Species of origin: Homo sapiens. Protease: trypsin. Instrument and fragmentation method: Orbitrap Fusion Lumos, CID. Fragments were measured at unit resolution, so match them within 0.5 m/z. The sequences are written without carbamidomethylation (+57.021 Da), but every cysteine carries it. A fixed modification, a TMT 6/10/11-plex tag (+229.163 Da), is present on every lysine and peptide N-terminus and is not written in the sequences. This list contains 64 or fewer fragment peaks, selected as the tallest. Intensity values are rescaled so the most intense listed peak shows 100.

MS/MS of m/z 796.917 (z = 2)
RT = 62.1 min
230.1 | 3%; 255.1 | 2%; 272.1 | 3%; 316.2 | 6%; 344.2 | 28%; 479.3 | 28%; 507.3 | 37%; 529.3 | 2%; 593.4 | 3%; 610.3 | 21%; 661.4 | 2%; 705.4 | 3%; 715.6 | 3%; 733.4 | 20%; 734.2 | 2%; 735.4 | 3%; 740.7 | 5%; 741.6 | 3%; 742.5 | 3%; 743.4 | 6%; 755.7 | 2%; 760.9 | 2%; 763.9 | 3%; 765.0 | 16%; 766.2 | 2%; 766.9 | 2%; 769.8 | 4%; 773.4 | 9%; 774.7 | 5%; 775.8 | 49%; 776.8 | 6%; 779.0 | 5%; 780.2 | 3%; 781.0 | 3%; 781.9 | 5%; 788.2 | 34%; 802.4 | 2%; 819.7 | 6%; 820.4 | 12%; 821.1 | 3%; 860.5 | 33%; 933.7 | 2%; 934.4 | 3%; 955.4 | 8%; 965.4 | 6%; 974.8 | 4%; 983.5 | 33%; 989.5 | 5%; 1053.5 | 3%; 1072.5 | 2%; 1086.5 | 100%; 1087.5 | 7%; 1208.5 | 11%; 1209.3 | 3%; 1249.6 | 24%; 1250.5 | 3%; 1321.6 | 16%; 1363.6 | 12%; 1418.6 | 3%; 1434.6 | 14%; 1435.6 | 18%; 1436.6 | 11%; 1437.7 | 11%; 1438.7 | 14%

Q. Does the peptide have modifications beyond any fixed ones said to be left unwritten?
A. Modifications to report: none.

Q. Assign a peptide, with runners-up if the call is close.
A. NYPESYPQLPR (confident)

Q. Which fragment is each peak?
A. 255.1 y2-17, 272.1 y2, 316.2 a1, 344.2 b1, 479.3 a2, 507.3 b2, 593.4 y5-17, 610.3 y5, 705.4 a4, 733.4 b4, 734.2 b4 13C, 773.4 y6, 788.2 precursor-18^2+, 802.4 b5-18, 820.4 b5, 860.5 y7, 955.4 a6, 965.4 b6-18, 983.5 b6, 989.5 y8, 1086.5 y9, 1087.5 y9 13C, 1208.5 b8, 1209.3 b8 13C, 1249.6 y10, 1250.5 y10 13C, 1321.6 b9, 1418.6 b10